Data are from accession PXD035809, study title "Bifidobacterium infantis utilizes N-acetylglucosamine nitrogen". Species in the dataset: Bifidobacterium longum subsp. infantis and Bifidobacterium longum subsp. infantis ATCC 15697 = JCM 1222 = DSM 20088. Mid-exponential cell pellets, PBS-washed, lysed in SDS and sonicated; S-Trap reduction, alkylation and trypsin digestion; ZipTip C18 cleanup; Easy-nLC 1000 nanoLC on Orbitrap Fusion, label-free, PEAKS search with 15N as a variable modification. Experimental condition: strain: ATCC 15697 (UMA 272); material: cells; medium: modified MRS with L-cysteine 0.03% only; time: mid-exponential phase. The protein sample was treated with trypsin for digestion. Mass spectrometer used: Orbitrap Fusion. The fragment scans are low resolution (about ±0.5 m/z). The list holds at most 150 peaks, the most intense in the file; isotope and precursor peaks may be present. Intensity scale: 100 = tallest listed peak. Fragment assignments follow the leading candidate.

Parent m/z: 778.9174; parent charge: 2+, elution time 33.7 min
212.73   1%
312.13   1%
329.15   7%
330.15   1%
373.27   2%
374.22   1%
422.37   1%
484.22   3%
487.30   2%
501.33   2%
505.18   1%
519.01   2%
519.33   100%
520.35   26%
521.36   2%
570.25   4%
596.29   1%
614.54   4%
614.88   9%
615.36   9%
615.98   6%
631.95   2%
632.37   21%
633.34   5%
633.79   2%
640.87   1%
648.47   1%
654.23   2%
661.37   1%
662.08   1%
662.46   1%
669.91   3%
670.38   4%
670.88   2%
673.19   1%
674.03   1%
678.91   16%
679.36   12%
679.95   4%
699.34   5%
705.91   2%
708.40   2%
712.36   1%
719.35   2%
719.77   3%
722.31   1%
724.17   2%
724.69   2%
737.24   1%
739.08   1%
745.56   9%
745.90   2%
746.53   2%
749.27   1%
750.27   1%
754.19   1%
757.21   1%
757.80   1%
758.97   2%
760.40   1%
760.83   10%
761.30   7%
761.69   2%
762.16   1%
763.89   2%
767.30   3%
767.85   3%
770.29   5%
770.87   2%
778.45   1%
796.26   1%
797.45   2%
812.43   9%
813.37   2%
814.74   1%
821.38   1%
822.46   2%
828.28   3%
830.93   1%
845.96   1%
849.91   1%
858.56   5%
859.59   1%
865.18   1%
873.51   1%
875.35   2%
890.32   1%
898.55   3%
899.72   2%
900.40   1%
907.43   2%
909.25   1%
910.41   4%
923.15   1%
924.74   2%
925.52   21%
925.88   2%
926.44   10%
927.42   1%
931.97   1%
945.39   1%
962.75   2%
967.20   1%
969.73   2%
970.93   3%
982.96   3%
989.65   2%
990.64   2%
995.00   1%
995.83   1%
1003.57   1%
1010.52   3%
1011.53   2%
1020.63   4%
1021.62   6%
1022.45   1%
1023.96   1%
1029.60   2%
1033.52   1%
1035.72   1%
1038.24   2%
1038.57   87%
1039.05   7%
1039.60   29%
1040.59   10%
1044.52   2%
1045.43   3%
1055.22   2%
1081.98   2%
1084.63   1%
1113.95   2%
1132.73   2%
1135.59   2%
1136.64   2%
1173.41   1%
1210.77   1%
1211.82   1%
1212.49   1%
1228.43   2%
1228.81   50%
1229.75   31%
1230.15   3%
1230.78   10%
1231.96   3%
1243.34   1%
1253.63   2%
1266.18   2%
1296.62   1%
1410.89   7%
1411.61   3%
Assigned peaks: 329.15: b3; 519.33: y4; 520.35: y4 iso1; 570.25: b6; 614.88: y11²⁺; 632.37: y5; 633.34: y5 iso1; 678.91: y12²⁺; 699.34: b7; 745.56: y6; 812.43: b8; 813.37: b8 iso1; 858.56: y7; 859.59: y7 iso1; 925.52: b9; 1020.63: b10-H2O; 1021.62: b10-NH3; 1022.45: b10-NH3 iso1; 1038.57: b10; 1228.81: y11; 1229.75: y11 iso1; 1410.89: b13
Putative peptide: AEQPGSELLLPFQK - near certain, 99%
Mods: none
Formula: C71H113N17O22
Theoretical neutral mass: 1555.8246 Da
Intensity explained: 57%
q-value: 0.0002
From protein: Extracellular solute-binding protein, family 5 (Blon_2419, B7GP78)
Residues: 365-378
Organism: Bifidobacterium longum
Observed mass: 1555.820 Da
Order not shown by the fragments: A1-E2, P4-S6, P11-Q13